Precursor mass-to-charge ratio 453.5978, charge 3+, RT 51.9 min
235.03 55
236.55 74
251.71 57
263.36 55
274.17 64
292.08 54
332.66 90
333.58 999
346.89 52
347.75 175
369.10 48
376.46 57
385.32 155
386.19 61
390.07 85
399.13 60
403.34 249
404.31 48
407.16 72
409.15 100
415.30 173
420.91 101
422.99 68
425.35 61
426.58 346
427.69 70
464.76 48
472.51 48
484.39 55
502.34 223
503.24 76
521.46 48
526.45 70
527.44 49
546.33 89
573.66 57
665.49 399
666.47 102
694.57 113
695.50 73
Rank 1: VLRDPIYVEVR, 99%
Modified residues: none
Formula: C62H103N17O17
Precursor error: -0.2 ppm
Matched intensity: 55%
Cleavages seen: 4 of 10
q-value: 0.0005
Protein match: Zona pellucida glycoprotein 1 (ZP1, A0A8V0Z7G6)
Location: 842-852
Protein's organism: Gallus gallus
Observed mass: 1357.772 Da
Peak identities:
y5++ 333.58
y5 665.49
y3 403.34
y4 502.34
b6++ 347.75
y3-H2O 385.32
b6 694.57
y5 M+1 666.47
y6++ 390.07
y4 M+1 503.24
y4++ 251.71
y3 M+1 404.31

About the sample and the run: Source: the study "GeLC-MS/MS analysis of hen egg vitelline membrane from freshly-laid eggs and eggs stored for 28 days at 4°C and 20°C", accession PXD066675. Sample origin: Gallus gallus. Experimental condition: strain: Lohmann Tradition laying hens; material: egg vitelline membrane; time: 28 days storage; treatment: storage at 20 °C. Proteolytic enzyme: trypsin. The peptides were measured on LTQ Orbitrap Velos. Fragment masses are of low resolution, good to about 0.5 m/z.